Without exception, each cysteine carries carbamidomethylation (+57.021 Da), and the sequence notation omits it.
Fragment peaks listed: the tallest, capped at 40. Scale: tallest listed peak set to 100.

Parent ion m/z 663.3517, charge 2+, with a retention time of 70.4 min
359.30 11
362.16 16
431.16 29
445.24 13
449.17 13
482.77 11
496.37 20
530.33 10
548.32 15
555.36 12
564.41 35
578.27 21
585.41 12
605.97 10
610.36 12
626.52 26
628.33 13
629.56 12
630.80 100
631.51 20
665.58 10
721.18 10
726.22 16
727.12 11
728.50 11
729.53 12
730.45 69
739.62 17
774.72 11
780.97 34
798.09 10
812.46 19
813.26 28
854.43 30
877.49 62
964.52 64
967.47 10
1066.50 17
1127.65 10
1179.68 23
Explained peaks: y3 (359.30) | y4 (496.37) | y6 (730.45) | y7 (877.49) | y8 (964.52) | y8++ (482.77) | y9 (1127.65) | y9++ (564.41) | b3 (362.16) | b4 (449.17) | b8 (967.47) | b9 (1066.50) | b10 (1179.68) | b4-H2O (431.16) | b5-H2O (578.27) | b7-H2O (812.46)
First choice: [Formyl]-GIYSFSFHVIK [strong]
Mods: formylation on the N-terminus
Calculated monoisotopic mass: 1324.6816 Da
Matched intensity: 48%
Precursor neutral mass: 1324.689 Da
Residues the ladder does not order: G1-I2, S6-F7

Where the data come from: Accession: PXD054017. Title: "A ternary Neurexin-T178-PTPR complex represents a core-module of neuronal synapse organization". The study's record names Mus musculus and Rattus norvegicus. Recorded for this sample: material: brain membrane fraction; treatment: affinity purification with anti-NRX1-3; method: Orbitrap Elite, CID top10. Protease: trypsin. Ions fragmented via CID. Fragment m/z values are accurate only to about 0.5.